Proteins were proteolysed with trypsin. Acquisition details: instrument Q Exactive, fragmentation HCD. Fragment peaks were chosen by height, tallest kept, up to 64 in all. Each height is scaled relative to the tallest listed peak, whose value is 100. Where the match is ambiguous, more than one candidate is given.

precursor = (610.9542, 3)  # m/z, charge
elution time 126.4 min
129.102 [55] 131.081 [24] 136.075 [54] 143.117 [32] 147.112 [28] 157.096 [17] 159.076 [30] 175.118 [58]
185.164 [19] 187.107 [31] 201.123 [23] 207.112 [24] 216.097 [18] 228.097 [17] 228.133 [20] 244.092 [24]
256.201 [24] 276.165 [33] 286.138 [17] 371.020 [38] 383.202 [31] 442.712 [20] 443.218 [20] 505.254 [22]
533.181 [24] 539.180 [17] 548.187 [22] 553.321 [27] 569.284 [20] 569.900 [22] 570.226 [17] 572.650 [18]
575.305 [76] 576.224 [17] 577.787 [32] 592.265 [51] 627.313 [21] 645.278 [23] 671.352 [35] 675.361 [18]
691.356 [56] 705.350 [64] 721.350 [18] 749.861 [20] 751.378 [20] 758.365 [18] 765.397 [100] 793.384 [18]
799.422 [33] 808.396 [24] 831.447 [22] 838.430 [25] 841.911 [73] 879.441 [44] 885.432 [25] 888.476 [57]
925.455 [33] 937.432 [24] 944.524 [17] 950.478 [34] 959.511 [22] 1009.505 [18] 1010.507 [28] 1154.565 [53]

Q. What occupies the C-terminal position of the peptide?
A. Arginine, symbol R.

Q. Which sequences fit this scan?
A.
1. ASSSGGMVGFANPDQHLR: 99%

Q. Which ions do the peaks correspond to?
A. 131.081 [a(2)]; 159.076 [b(2)]; 175.118 [y(1)]; 228.097 [b(3)-H2O]; 383.202 [y(6)^2]; 553.321 [y(4)]; 577.787 [y(10)^2]; 721.350 [y(13)^2]; 749.861 [y(14)^2]; 765.397 [y(6)]; 793.384 [y(15)^2]; 879.441 [y(7)]; 950.478 [y(8)]; 1154.565 [y(10)]

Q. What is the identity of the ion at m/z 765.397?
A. m/z 765.397 is identified as y(6), representing the last 6 residues (PDQHLR), charge 1+.

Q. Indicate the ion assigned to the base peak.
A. Peak at m/z 765.397, assigned y(6): the last 6 residues (PDQHLR), charge 1+.

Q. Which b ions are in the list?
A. b2.

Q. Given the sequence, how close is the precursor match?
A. m/z (calc) = 610.9566; error = -3.9 ppm.